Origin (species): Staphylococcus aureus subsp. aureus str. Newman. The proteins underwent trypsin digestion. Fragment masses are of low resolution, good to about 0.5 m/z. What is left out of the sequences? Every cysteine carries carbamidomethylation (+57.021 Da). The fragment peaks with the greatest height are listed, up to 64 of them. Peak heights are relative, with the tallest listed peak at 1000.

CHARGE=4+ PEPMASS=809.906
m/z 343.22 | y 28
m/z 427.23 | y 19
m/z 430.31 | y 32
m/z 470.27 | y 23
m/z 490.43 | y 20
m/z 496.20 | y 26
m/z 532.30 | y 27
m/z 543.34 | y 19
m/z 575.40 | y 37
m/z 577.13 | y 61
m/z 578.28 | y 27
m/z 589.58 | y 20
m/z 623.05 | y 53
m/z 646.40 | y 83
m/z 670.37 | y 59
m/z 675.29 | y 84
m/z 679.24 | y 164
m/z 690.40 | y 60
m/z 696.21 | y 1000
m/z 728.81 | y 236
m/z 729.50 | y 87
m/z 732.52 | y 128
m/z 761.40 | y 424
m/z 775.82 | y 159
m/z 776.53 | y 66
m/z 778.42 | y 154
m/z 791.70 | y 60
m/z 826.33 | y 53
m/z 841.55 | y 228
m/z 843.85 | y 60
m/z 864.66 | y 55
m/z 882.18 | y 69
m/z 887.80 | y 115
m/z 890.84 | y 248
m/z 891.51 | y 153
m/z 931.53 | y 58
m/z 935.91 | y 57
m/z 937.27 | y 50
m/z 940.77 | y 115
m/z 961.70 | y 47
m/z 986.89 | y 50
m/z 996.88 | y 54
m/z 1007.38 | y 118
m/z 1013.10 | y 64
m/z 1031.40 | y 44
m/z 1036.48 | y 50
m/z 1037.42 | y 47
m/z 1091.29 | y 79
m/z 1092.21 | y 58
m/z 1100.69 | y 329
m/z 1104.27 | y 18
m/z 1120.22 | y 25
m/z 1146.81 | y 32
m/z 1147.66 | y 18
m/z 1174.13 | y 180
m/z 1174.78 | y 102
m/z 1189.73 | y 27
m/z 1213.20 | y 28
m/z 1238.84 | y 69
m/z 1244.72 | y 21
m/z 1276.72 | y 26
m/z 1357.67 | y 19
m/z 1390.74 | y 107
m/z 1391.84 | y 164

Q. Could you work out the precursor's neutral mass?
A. 3235.595 Da [(m/z − 1.00728) × 4].

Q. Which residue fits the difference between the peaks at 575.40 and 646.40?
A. A difference of 71.00 is observed; it matches alanine (A), residue mass 71.04.

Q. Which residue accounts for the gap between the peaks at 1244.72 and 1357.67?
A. The residue mass of leucine or isoleucine (L/I) is 113.08, which matches the gap of 112.95.

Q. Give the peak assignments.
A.
ion	m/z
y5	575.40
y6 +A	646.40
y7 +D	761.40
y12²⁺	675.29
y13²⁺ +N	732.52
y14²⁺ +S	775.82
y15²⁺ +M	841.55
y16²⁺ +V	890.84
y17²⁺ +V	940.77
b5	543.34
b11	1244.72
b11²⁺	623.05
b12 +L	1357.67
b12²⁺	679.24
b14²⁺ +VV	778.42
b16²⁺ +MS	887.80
b19²⁺ +NPS	1036.48
b20²⁺ +K	1100.69
b21²⁺ +F	1174.13
b22²⁺ +E	1238.84

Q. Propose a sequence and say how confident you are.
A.
1. SINIDPEKFAELVVMSNPSKFEDAEDIAK [0.99]

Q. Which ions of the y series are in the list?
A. y5, y6, y7, y12, y13, y14, y15, y16 and y17.